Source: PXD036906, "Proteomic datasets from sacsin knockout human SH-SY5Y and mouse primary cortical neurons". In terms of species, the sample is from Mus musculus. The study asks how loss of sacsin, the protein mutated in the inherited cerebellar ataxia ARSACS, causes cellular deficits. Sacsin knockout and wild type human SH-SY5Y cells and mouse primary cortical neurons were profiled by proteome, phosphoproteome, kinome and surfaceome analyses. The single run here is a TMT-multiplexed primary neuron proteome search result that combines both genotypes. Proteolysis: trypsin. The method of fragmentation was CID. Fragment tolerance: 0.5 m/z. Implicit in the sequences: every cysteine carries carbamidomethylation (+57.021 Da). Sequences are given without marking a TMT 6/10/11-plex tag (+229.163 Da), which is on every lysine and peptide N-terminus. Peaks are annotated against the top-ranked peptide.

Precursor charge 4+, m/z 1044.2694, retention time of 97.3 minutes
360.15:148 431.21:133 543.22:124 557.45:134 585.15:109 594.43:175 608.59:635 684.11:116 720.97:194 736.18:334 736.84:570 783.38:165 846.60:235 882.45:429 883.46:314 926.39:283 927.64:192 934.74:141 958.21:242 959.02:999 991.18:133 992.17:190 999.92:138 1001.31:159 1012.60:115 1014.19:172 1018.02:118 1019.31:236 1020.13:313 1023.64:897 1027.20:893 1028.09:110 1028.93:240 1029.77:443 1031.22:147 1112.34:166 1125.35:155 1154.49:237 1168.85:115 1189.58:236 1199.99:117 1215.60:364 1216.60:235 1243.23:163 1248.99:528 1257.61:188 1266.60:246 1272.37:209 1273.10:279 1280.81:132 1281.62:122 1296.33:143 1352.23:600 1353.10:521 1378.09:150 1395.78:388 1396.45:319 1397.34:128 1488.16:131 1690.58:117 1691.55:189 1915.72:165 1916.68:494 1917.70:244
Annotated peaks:
y27²⁺	1352.23
y38²⁺	1916.68
y28²⁺	1395.78
y21-H2O²⁺	1020.13
b7	926.39
y21²⁺	1028.93
y23²⁺	1154.49
y24²⁺	1189.58
y7-NH3	783.38
y3	360.15
b16²⁺ or y18-H2O²⁺	934.74
y4	431.21
b3	543.22
ID: LSLPNTAWGSQSPEVASYGGGAAVGLATEDEEQQLAANR (fairly high, 90%)
Formula: C176[13C]4H282N49[15N]O64 | Backbone bonds with an ion: 10 of 38 | Observed mass: 4173.048 Da | Residues whose order the peaks leave open: S2-L3, P4-A7, W8-Q11, P13-V15, S17-Y18, G19-L35, A37-R39